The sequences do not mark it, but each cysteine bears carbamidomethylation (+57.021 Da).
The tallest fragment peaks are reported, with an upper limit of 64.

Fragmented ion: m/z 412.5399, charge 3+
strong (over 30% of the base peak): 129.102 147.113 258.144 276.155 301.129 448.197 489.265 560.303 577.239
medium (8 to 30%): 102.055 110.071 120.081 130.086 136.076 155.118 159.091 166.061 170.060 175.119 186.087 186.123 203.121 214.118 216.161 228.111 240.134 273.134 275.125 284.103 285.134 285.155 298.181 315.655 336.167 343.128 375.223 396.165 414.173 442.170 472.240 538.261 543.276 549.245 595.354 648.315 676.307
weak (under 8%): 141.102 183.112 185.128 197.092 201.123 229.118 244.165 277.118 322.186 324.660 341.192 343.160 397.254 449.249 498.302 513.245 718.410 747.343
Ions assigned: y(1) = 147.113 | y(2) = 276.155 | y(3) = 375.223 | y(4) = 489.265 | y(5) = 560.303 | b(2) = 301.129 | b(3) = 448.197 | b(4) = 577.239 | b(5) = 676.307 | b(6) = 747.343 | y(1)-H2O = 129.102 | y(1)-NH3 = 130.086 | y(2)-H2O = 258.144 | y(4)-NH3 = 472.240 | y(5)-NH3 = 543.276 | a(2) = 273.134 | a(4) = 549.245 | a(5) = 648.315 | internal AN = 186.087 | internal NV-CO = 186.123 | internal EV-CO = 201.123 | internal NV = 214.118 | internal EV = 229.118 | internal FE = 277.118 | internal HF = 285.134 | internal VAN = 285.155 | internal NVE = 343.160 | internal HFE-H2O = 396.165 | internal HFE = 414.173 | internal HFEV = 513.245 | imm E = 102.055 | imm H = 110.071 | imm F = 120.081 | imm Y = 136.076
Call: YHFEVANVEK, confident
Matched intensity: 71%
Bonds covered: 8 of 9
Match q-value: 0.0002
Measured neutral mass: 1234.598 Da

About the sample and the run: Sample details: organism: microbial mat metagenome (Epsilon- and Gammaproteobacteria); material: filamentous microbial biofilm; setting: shallow-water marine gas vent, about 3 m depth; extract: total protein, Laemmli buffer and urea, in-gel trypsin digest; method: label-free nanoLC-MS/MS, C18, Q Exactive HF, data-dependent acquisition. Protease for the digest: trypsin.